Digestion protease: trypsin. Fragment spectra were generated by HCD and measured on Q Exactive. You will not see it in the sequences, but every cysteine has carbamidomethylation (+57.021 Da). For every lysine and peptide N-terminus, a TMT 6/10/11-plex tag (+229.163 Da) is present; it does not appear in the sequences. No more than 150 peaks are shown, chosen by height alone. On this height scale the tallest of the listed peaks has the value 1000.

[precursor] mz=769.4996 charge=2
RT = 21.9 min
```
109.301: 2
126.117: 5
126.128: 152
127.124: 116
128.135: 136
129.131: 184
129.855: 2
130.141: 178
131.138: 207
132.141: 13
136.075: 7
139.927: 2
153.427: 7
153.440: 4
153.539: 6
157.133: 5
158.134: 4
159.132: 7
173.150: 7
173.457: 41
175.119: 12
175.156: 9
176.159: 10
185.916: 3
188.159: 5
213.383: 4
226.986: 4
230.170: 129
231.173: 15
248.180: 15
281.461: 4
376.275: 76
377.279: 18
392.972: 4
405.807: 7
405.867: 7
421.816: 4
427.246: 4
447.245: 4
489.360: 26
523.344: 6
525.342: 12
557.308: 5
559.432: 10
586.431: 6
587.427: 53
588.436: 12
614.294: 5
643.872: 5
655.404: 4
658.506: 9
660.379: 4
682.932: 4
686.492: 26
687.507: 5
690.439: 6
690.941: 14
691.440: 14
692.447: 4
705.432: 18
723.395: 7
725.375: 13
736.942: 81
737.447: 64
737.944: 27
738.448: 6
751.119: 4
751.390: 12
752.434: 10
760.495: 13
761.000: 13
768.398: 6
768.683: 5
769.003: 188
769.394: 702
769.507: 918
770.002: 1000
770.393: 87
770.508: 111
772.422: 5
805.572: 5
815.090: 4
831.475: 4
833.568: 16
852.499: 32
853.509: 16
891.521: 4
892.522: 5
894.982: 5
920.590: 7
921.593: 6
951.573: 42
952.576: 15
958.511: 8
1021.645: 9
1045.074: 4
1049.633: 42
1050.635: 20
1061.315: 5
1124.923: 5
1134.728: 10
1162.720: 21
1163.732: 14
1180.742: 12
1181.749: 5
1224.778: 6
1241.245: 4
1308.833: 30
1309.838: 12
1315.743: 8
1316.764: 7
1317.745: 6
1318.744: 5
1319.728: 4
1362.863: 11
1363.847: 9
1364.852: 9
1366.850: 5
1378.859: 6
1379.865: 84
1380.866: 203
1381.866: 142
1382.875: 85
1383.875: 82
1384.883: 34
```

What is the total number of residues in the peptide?
The peptide is 7 residues long.

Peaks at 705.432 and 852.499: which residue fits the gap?
The gap comes to 147.067. The residue that fits is phenylalanine (F), residue mass 147.068.

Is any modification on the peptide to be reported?
Modifications to report: none.

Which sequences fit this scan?
KVFSEIK, 95%

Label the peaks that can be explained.
126.117 -> reporter ion, 126.128 -> reporter ion, 127.124 -> reporter ion, 128.135 -> reporter ion, 129.131 -> reporter ion, 130.141 -> reporter ion, 131.138 -> reporter ion, 132.141 -> reporter ion isotope, 230.170 -> intact tag, 231.173 -> intact tag isotope, 376.275 -> y1, 377.279 -> y1 isotope, 489.360 -> y2, 559.432 -> a1, 587.427 -> b1, 588.436 -> b1 isotope, 658.506 -> a2, 686.492 -> b2, 705.432 -> y4, 760.495 -> precursor-18^2+, 761.000 -> precursor-18^2+ isotope, 805.572 -> a3, 833.568 -> b3, 852.499 -> y5, 853.509 -> y5 isotope, 920.590 -> b4, 921.593 -> b4 isotope, 951.573 -> y6, 952.576 -> y6 isotope, 1021.645 -> a5, 1049.633 -> b5, 1050.635 -> b5 isotope, 1134.728 -> a6, 1162.720 -> b6, 1163.732 -> b6 isotope

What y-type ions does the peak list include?
y1, y2, y4, y5 and y6.